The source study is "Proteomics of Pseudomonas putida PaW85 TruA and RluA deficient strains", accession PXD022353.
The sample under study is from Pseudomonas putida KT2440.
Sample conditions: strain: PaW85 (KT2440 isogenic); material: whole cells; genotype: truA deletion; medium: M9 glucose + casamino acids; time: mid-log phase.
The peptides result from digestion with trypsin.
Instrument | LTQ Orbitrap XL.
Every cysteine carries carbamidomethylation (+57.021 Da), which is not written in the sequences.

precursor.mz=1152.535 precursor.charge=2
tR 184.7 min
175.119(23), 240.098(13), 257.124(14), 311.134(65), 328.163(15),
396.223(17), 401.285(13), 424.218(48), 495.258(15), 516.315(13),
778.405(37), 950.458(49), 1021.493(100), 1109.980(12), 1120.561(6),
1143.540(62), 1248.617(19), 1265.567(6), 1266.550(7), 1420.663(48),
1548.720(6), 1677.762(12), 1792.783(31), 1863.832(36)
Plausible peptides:
  QQALADEQGDQVAGDFDDLIR (confidence 99%)
Modifications: none; Chemical formula: C96H150N28O38; Calculated mass: 2303.0666 Da; Matched intensity: 96%; Backbone bonds with an ion: 15 of 20; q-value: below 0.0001; Protein match: Colicin S4 and filamentous phage transport system (tolA, Q88NI6)
Matched peaks: y1 (175.119) | y3 (401.285) | y4 (516.315) | y6 (778.405) | y8 (950.458) | y9 (1021.493) | y10 (1120.561) | y11 (1248.617) | y13 (1420.663) | y14 (1548.720) | y15 (1677.762) | y16 (1792.783) | y17 (1863.832) | b2 (257.124) | b3 (328.163) | b2-NH3 (240.098) | b3-NH3 (311.134) | b4-NH3 (424.218) | b5-NH3 (495.258) | b12-H2O (1265.567) | b12-NH3 (1266.550) | precursor-H2O++ (1143.540)